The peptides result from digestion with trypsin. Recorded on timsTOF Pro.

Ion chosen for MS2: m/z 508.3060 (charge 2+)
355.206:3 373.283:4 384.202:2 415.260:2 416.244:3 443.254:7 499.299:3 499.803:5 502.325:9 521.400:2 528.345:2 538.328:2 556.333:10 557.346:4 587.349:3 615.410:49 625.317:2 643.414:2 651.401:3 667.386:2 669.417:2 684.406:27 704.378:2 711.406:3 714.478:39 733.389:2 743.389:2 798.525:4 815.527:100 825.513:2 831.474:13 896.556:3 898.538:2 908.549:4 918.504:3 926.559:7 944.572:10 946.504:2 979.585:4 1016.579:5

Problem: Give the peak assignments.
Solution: 373.283 y3 +IIK; 502.325 y4 +E; 615.410 y5 +L; 714.478 y6 +V; 815.527 y7 +T; 944.572 y8 +E; 926.559 y8-H2O; 625.317 b6-H2O; 499.299 parent-H2O++; 443.254 int ETVL

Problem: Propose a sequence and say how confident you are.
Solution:
* AETVLEIIK, almost certain

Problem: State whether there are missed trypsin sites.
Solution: None present.

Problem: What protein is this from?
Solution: Uncharacterized protein (AM588_10006240, A0A0W8DI62), residues 543 to 551 (other genes whose proteins hold it: 1).